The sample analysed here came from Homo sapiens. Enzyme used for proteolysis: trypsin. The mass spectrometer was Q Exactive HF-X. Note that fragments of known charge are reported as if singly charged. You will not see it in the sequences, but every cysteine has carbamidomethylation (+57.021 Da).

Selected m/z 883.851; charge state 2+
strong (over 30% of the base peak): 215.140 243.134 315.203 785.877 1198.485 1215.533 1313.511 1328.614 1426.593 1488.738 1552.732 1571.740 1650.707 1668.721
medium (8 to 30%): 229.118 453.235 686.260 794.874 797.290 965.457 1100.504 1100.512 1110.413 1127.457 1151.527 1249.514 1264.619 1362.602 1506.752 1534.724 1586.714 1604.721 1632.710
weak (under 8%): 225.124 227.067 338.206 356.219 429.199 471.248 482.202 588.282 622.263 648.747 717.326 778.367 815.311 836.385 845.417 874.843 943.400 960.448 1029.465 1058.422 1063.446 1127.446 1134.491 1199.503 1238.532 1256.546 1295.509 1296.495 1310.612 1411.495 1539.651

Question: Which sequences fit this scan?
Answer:
  EIIDAS[Phospho]DKEGM[Oxidation]S[Phospho]PAK 99%

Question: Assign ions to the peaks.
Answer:
315.203,y_3 +PAK
482.202,y_4 +S[Phospho]
686.260,y_6 +GM[Oxidation]
943.400,y_8 +KE
1058.422,y_9 +D
1411.495,y_12 +DAS[Phospho]
243.134,b_2 +EI
356.219,b_3 +I
471.248,b_4 +D
588.282,y_6-H3PO4
622.263,y_6-CH4SO
717.326,y_7-H3PO4
797.290,y_7-H2O
845.417,y_8-H3PO4
960.448,y_9-H3PO4
1127.446,y_10-H3PO4
1198.485,y_11-H3PO4
1313.511,y_12-H3PO4
1426.593,y_13-H3PO4
225.124,b_2-H2O
338.206,b_3-H2O
453.235,b_4-H2O
1063.446,b_9-H2O
215.140,a_2
874.843,precursor-H2O^2+

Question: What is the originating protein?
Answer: Serine/threonine-protein kinase PRP4 homolog (PRP4K, Q13523), residues 82 to 96.

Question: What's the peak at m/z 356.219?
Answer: The peak at m/z 356.219 is assigned to b_3, which represents the first 3 residues (EII), charge 1+.